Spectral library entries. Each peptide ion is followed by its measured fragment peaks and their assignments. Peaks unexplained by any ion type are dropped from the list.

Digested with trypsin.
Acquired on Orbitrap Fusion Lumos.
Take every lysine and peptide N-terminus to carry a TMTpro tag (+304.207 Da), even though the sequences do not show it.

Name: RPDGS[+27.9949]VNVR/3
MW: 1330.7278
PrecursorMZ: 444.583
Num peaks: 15
175.119 81 y1
231.161 18 b1++
257.161 15 y2-NH3
305.215 19 tag ion
337.201 62 b3++
388.230 27 y3
423.227 23 b5++
472.760 23 b6++
487.298 18 y4
529.782 88 b7++
602.322 15 y5
659.348 89 y6
774.375 28 y7
871.426 100 y8
1058.550 11 b7
ID confidence: 90%

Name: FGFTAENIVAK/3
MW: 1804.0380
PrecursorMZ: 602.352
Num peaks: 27
120.080 9 imm F
200.139 4 int(NI-CO)
201.086 9 int(AE)
226.081 7 int(EN-H2O)
228.133 2 int(NI)
244.092 6 int(EN)
305.214 6 tag ion
315.130 5 int(AEN)
451.319 54 y1
452.282 9 b1
509.303 13 b2
522.356 100 y2
621.424 64 y3
628.377 6 a3
656.371 37 b3
729.425 4 a4
734.506 5 y4
739.408 24 b4-H2O
757.418 41 b4
800.459 3 a5
810.445 4 b5-H2O
828.455 31 b5
848.552 2 y5
929.506 3 a6
957.498 29 b6
1043.542 5 a7
1071.541 34 b7
ID confidence: 99%